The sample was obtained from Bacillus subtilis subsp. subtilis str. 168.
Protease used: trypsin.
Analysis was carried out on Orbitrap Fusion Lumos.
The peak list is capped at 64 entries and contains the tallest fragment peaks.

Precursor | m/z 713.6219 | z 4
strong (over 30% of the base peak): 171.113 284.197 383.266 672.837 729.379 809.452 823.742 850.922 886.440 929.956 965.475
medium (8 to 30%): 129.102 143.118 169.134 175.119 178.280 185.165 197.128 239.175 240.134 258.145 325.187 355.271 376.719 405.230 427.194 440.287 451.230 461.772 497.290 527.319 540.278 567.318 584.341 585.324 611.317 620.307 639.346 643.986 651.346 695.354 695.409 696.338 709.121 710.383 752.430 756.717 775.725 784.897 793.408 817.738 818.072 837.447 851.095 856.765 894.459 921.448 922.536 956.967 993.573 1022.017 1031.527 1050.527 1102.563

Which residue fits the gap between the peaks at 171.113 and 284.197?
The observed gap, 113.084, agrees with the residue mass of leucine or isoleucine (L/I), 113.084.

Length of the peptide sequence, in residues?
Length: 29 residues.

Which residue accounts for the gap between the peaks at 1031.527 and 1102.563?
Spacing 71.036 -> alanine (A), residue mass 71.037.

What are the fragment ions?
y1 175.119 | y3 451.230 | y5 651.346 | y7 837.447 | y9 1031.527 | y10 1102.563 | y12²⁺ 672.837 | y13²⁺ 729.379 | y14²⁺ 793.408 | y15²⁺ 850.922 | y16²⁺ 886.440 | y17²⁺ 929.956 | y17³⁺ 620.307 | y18²⁺ 965.475 | y18³⁺ 643.986 | y19²⁺ 1022.017 | y20²⁺ 1050.527 | y22³⁺ 756.717 | y23³⁺ 775.725 | y25³⁺ 823.742 | y26³⁺ 856.765 | y27³⁺ 894.459 | b2 171.113 | b3 284.197 | b4 383.266 | b5 440.287 | b6 527.319 | b7 584.341 | b9 752.430 | b10 809.452 | b11 922.536 | b12 993.573 | y14-NH3²⁺ 784.897 | y17-NH3²⁺ 921.448 | y18-NH3²⁺ 956.967 | a2 143.118 | a4 355.271 | parent-H2O⁴⁺ 709.121

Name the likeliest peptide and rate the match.
VAIVGSGPAGLASADQLNQAGHSVTVFER (99%)